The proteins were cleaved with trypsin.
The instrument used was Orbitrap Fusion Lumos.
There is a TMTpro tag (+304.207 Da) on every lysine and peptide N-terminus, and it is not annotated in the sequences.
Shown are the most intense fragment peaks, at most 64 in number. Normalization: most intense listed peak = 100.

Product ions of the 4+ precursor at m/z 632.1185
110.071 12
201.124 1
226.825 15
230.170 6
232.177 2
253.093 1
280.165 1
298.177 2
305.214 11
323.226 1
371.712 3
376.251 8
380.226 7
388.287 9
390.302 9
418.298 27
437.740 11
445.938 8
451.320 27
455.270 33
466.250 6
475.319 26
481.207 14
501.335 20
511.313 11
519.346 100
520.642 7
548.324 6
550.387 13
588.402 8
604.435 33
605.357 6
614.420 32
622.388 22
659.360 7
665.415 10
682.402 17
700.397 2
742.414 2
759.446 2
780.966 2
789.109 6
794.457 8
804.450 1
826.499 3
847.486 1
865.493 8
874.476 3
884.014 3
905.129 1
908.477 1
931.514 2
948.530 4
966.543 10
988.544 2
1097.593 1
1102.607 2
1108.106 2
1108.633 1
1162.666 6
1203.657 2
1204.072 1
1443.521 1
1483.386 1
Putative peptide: AVFHDGKPVTAEDVK (prob. 0.99)
Modifications: only the fixed ones
Molecular formula: C96[13C]21H188N22[15N]6O32
Monoisotopic mass: 2524.4471 Da
Precursor error: -0.9 ppm
Intensity explained: 46%
Protein's organism: Bdellovibrio bacteriovorus
Precursor neutral mass: 2524.445 Da
Peptide ends: one end was not made by the enzyme
Stretches of unproven order: P8-V9
Fragment ions: y1 = 451.320 | y2 = 550.387 | y3 = 665.415 | y4 = 794.457 | y5 = 865.493 | y6 = 966.543 | y8 = 1162.666 | y10++ = 826.499 | y11++ = 884.014 | b1 = 376.251 | b2 = 475.319 | b3 = 622.388 | b4 = 759.446 | b4++ = 380.226 | b5 = 874.476 | b5++ = 437.740 | b6++ = 466.250 | b7++ = 682.402 | b7+++ = 455.270 | b9+++ = 520.642 | b13++ = 988.544 | b13+++ = 659.360 | y5-H2O = 847.486 | y6-H2O = 948.530 | internal VT = 201.124 | internal HD = 253.093 | internal PVT-H2O = 280.165 | internal PVT = 298.177 | internal DGK = 605.357 | internal HDGK = 742.414 | immonium H = 110.071 | whole tag = 305.214